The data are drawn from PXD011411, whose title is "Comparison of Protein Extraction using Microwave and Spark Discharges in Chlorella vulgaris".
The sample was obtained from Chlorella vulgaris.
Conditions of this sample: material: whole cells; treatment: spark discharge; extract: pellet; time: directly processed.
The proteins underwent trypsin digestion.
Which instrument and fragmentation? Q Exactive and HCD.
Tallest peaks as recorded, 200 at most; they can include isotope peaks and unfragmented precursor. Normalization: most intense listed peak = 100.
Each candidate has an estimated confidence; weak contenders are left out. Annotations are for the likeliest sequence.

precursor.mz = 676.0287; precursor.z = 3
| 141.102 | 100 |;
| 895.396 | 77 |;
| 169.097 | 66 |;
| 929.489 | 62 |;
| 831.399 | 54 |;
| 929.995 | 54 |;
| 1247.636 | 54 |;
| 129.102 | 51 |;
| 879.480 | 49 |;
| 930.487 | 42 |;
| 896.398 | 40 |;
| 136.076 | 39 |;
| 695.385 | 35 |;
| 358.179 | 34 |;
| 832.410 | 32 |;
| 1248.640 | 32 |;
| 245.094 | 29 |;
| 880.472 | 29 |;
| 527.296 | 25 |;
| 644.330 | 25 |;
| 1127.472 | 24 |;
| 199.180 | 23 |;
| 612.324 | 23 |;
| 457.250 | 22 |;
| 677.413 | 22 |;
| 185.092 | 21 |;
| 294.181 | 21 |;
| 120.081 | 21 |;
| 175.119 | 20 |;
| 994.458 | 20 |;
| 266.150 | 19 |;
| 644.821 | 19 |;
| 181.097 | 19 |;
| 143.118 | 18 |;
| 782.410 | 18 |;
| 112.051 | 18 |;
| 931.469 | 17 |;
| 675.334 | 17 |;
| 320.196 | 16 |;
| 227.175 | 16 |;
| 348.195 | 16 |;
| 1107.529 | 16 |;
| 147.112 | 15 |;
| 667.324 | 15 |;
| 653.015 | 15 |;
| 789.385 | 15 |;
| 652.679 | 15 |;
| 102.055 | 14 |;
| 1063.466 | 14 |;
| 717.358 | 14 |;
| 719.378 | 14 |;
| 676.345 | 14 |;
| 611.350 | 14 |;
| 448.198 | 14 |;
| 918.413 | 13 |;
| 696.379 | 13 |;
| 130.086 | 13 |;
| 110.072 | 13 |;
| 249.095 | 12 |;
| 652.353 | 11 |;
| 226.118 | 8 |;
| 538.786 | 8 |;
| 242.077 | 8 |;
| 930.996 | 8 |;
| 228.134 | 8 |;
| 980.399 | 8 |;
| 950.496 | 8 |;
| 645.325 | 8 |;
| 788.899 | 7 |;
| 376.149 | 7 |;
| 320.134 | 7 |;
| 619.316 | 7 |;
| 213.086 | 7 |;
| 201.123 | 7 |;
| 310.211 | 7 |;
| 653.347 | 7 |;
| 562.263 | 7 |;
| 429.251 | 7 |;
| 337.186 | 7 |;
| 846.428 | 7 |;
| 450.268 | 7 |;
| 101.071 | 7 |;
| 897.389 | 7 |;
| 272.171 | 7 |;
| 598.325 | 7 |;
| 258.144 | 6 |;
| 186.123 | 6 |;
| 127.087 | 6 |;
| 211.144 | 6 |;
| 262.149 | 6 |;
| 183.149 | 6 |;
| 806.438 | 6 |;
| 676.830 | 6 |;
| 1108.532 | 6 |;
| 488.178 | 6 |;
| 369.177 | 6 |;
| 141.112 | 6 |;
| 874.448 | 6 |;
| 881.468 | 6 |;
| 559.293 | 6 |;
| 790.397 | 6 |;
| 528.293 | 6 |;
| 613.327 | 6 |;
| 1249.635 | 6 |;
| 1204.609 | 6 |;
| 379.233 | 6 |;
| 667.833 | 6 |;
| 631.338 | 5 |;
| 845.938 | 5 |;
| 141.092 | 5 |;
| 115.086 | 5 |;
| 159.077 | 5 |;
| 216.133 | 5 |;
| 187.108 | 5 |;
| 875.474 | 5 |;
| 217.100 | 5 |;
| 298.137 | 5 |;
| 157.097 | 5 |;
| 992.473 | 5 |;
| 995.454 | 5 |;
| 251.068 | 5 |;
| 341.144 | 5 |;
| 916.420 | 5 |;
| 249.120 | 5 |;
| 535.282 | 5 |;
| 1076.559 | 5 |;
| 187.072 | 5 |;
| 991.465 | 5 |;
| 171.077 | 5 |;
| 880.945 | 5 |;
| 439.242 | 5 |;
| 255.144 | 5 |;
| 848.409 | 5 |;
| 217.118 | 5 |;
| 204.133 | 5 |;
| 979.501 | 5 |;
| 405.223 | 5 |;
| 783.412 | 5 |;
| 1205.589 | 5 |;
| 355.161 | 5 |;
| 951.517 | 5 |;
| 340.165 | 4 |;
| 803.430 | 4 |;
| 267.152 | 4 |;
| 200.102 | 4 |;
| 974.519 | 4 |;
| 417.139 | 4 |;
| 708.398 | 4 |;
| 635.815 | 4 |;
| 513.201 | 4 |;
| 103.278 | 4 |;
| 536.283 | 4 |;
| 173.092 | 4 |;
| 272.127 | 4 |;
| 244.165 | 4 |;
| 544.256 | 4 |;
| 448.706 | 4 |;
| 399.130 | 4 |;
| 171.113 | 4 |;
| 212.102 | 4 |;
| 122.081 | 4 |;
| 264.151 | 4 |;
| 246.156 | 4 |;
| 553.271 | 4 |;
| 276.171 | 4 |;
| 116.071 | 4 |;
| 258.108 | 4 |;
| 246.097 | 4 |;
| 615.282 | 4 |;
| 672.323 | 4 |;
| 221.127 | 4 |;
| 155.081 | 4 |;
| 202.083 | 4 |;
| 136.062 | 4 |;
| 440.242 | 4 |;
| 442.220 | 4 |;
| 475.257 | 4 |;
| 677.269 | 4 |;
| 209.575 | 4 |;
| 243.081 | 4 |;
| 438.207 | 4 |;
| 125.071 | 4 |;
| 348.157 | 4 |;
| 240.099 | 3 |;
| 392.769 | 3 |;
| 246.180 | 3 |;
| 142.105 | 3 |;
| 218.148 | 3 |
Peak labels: 102.055 is imm E; 141.102 is a2; 142.105 is a2 iso1; 169.097 is b2; 175.119 is y1; 202.083 is internal GGS; 228.134 is internal LGG; 255.144 is y2-17; 264.151 is y5(2+); 266.150 is b3; 267.152 is b3 iso1; 272.171 is y2; 298.137 is internal PAE; 337.186 is b4; 348.195 is y7(2+); 369.177 is internal PAEA; 379.233 is internal PPAL; 450.268 is b5; 527.296 is y5; 538.786 is b12(2+); 598.325 is y6; 652.353 is y21(3+); 695.385 is y7; 782.410 is y8; 783.412 is y8 iso1; 788.899 is y17(2+); 879.480 is y9; 929.489 is y20(2+); 929.995 is y20(2+) iso1; 950.496 is y10; 1076.559 is b12; 1247.636 is y13; 1248.640 is y13 iso1; 1249.635 is y13 iso2
Sequence: APPALGGSKPAEAPSPAPSAPR
How sure: very strong, 99%
Modified residues: none | Calculated monoisotopic mass: 2025.0643 Da | Cleavages seen: 14 of 21 | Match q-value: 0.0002 | Source protein: Uncharacterized protein (D9Q98_008305, A0A9D4TGG3) | Species: Chlorella vulgaris | Precursor neutral mass: 2025.064 Da | Stretches of unproven order: G6-K9, P10-E12, P18-A20